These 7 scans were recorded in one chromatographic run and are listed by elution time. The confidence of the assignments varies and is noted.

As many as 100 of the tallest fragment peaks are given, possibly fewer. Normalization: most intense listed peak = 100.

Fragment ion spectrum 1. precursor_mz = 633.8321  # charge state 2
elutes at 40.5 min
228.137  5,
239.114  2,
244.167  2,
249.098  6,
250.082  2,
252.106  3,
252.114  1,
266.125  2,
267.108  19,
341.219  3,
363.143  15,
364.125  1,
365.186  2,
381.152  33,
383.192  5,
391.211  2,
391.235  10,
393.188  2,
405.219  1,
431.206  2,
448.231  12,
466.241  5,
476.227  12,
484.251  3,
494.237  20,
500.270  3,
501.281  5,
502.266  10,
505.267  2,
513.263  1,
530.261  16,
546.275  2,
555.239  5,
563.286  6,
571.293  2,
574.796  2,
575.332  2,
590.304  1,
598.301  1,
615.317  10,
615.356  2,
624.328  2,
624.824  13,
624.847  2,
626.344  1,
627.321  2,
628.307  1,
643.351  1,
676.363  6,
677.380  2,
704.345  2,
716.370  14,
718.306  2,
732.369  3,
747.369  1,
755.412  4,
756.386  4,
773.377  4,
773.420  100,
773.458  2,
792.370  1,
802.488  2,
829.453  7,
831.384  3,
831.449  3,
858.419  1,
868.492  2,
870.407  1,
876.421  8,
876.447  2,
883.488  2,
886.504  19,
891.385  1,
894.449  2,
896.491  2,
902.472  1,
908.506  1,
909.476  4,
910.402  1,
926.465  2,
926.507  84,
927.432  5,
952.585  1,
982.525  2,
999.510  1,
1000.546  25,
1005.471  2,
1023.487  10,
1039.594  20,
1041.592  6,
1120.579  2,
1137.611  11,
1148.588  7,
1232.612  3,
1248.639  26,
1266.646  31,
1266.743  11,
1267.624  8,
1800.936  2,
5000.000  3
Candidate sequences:
#1 EHNIPLGDFPK 0.99
Explained intensity: 54%; Cleavages seen: 8 of 10; Observed mass: 1265.650 Da
Assigned peaks: 244.167 [y2 +PK], 391.235 [y3 +F], 563.286 [y5 +GD], 676.363 [y6 +L], 773.420 [y7 +P], 886.504 [y8 +I], 1000.546 [y9 +N], 1137.611 [y10 +H], 267.108 [b2 +EH], 381.152 [b3 +N], 494.237 [b4 +I], 876.421 [b8], 1023.487 [b9 +F], 755.412 [y7-H2O], 756.386 [y7-NH3], 868.492 [y8-H2O], 982.525 [y9-H2O], 1120.579 [y10-NH3], 249.098 [b2-H2O], 363.143 [b3-H2O], 364.125 [b3-NH3], 476.227 [b4-H2O], 858.419 [b8-H2O], 1005.471 [b9-H2O], 239.114 [a2], 466.241 [a4], 624.824 [p-H2O^2], 1266.646 [p], 383.192 [int. PLGD], 530.261 [int. PLGDF]

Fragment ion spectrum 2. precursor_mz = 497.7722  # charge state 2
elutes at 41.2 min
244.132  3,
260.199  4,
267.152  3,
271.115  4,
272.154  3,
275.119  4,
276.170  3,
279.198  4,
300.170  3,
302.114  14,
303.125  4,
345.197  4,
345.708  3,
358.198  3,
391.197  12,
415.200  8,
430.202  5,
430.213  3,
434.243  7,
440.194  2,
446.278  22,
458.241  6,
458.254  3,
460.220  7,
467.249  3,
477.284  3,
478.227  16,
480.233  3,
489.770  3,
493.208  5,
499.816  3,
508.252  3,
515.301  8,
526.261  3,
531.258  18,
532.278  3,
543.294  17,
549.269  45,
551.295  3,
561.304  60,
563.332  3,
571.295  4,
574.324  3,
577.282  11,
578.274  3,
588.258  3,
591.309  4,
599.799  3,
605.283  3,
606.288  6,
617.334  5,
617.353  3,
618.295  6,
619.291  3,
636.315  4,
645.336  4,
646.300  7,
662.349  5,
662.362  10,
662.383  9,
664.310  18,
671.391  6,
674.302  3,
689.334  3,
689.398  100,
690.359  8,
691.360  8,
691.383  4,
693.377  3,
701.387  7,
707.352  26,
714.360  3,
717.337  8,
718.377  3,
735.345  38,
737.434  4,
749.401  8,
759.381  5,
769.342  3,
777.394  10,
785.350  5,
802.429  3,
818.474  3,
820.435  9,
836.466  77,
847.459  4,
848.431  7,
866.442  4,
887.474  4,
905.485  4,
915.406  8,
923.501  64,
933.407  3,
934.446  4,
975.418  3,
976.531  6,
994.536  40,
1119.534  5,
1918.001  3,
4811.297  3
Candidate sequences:
#1 ASFKDWLK 0.99
Explained intensity: 65%; Cleavages seen: 7 of 7; Observed mass: 993.530 Da
Assigned peaks: 260.199 [y2 +LK], 446.278 [y3 +W], 561.304 [y4 +D], 689.398 [y5 +K], 836.466 [y6 +F], 923.501 [y7 +S], 434.243 [b4], 549.269 [b5 +D], 735.345 [b6 +W], 848.431 [b7 +L], 543.294 [y4-H2O], 272.154 [y4-H2O^2], 671.391 [y5-H2O], 905.485 [y7-H2O], 531.258 [b5-H2O], 717.337 [b6-H2O], 707.352 [a6], 820.435 [a7], 994.536 [p], 276.170 [int. FK], 300.170 [int. WL], 302.114 [int. DW], 391.197 [int. FKD], 415.200 [int. DWL], 478.227 [int. SFKD], 577.282 [int. FKDW]

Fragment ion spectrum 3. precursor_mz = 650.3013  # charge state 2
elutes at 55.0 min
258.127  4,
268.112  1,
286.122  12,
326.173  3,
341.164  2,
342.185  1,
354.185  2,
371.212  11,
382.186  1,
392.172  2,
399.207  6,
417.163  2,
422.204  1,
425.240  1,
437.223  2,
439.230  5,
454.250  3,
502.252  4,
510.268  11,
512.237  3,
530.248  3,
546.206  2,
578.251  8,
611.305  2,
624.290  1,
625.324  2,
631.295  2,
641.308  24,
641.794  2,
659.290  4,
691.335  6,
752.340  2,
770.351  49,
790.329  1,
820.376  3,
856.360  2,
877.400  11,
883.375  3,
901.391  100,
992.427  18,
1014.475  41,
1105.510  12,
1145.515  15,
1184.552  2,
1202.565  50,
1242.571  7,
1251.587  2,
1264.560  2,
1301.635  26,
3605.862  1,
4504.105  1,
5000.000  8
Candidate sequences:
#1 GPMIMEMATYR 0.99
Explained intensity: 64%; Cleavages seen: 8 of 10; Observed mass: 1298.588 Da
Assigned peaks: 439.230 [y3 +TYR], 510.268 [y4 +A], 641.308 [y5 +M], 770.351 [y6 +E], 901.391 [y7 +M], 1014.475 [y8 +I], 1145.515 [y9 +M], 1242.571 [y10 +P], 286.122 [b3 +GPM], 399.207 [b4 +I], 530.248 [b5 +M], 659.290 [b6 +E], 790.329 [b7 +M], 422.204 [y3-NH3], 752.340 [y6-H2O], 883.375 [y7-H2O], 268.112 [b3-H2O], 512.237 [b5-H2O], 258.127 [a3], 371.212 [a4], 502.252 [a5], 631.295 [a6], 342.185 [int. PMI]

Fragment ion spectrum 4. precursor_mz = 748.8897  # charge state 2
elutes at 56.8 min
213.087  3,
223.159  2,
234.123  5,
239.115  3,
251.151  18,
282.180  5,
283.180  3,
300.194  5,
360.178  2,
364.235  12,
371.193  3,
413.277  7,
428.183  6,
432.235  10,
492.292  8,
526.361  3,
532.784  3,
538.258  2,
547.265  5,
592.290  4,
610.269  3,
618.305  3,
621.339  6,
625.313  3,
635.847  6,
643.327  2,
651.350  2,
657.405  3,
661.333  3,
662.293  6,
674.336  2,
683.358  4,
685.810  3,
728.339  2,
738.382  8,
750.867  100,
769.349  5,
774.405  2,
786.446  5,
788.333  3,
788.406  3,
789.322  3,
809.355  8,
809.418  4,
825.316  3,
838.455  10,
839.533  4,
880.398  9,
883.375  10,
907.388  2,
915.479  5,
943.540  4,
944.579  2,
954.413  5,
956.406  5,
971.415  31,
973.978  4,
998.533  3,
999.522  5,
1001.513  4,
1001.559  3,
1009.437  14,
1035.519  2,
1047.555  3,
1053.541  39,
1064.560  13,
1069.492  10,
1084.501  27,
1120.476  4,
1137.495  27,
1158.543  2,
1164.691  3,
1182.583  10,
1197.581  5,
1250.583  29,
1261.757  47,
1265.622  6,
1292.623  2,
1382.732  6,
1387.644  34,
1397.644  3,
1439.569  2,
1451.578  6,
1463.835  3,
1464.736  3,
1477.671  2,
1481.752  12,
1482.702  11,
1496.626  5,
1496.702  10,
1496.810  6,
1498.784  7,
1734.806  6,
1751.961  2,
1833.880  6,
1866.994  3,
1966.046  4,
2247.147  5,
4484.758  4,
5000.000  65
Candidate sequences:
#1 VTVIISDGC[+57.0215]EYLK 0.90
Explained intensity: 10%; Cleavages seen: 4 of 12; Observed mass: 1495.765 Da
Assigned peaks: 769.349 [y6], 971.415 [y8 +SD], 1084.501 [y9 +I], 1197.581 [y10 +I], 300.194 [b3 +VTV], 413.277 [b4 +I], 526.361 [b5 +I], 282.180 [b3-H2O]

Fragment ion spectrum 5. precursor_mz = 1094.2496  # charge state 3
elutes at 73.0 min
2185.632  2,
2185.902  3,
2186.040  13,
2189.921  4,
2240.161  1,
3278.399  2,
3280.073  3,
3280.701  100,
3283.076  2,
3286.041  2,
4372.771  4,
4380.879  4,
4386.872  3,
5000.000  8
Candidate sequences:
#1 LLDEGATILDIGGVSTRPGSIAPSEEEELRR 0.60
Observed mass: 3279.727 Da
Assigned peaks: 2240.161 [y21], 3280.701 [p]

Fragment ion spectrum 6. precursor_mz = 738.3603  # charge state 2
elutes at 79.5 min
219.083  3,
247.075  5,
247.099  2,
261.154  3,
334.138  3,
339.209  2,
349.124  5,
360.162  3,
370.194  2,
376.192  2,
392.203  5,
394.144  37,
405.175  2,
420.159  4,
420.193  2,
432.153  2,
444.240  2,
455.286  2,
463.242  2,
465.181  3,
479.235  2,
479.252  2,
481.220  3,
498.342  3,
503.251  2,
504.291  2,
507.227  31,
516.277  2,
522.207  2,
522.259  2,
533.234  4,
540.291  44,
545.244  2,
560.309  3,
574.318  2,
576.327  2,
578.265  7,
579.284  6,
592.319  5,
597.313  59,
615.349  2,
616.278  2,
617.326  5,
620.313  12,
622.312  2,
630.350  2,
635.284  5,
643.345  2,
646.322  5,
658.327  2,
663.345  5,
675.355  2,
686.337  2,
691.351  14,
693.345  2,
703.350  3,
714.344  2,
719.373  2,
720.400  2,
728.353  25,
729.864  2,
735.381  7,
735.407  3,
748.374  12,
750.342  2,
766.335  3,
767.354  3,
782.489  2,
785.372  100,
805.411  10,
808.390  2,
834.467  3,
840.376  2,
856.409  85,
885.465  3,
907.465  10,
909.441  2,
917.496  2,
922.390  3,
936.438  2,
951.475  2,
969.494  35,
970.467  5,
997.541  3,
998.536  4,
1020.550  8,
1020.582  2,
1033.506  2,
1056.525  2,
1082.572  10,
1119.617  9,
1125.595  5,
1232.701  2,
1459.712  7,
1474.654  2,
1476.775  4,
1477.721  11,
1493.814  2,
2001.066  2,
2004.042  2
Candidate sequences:
#1 DMFLLAGMGPPGGGR 0.99
Explained intensity: 65%; Cleavages seen: 8 of 14; Observed mass: 1474.706 Da
Assigned peaks: 540.291 [y6], 597.313 [y7 +G], 728.353 [y8 +M], 785.372 [y9 +G], 856.409 [y10 +A], 969.494 [y11 +L], 1082.572 [y12 +L], 247.075 [b2 +DM], 394.144 [b3 +F], 507.227 [b4 +L], 620.313 [b5 +L], 691.351 [b6 +A], 748.374 [b7 +G], 936.438 [b9 +MG], 420.193 [y10-NH3^2], 219.083 [a2], 479.235 [a4], 592.319 [a5], 392.203 [int. MFL]
Apparently also in the isolation window: EIIVLTAFNAVER, charge 2, m/z 737.92; its peaks: 455.286 [b4], 735.381 [y6], 907.465 [y8], 1020.550 [y9], 1119.617 [y10], 1232.701 [y11]

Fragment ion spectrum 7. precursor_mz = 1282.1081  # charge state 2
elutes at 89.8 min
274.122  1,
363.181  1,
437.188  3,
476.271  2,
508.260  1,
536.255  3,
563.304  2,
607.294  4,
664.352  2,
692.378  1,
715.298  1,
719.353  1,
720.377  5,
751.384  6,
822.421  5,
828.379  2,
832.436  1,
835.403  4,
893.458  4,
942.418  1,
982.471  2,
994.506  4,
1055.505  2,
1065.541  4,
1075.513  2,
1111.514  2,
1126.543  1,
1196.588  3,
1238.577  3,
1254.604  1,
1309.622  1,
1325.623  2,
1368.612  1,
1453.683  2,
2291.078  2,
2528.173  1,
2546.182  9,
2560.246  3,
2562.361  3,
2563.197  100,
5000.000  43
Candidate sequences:
#1 YTEYSALNLAQAYDQLDQLGMR 0.90
Explained intensity: 9%; Cleavages seen: 12 of 21; Observed mass: 2562.202 Da
Assigned peaks: 363.181 [y3 +GMR], 476.271 [y4 +L], 719.353 [y6 +DQ], 832.436 [y7 +L], 1075.513 [y9 +DQ], 1238.577 [y10 +Y], 1309.622 [y11 +A], 715.298 [b6], 828.379 [b7 +L], 942.418 [b8 +N], 1055.505 [b9 +L], 1126.543 [b10 +A], 1254.604 [b11 +Q], 1325.623 [b12 +A]

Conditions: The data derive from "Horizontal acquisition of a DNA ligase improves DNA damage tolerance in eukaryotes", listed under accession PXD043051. The sample was sourced from Adineta vaga. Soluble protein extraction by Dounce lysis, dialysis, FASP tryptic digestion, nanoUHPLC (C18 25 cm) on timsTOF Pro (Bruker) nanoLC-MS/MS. The sample: material: whole animal soluble protein extract. Enzymatic digestion was performed using trypsin. These spectra were measured on timsTOF Pro.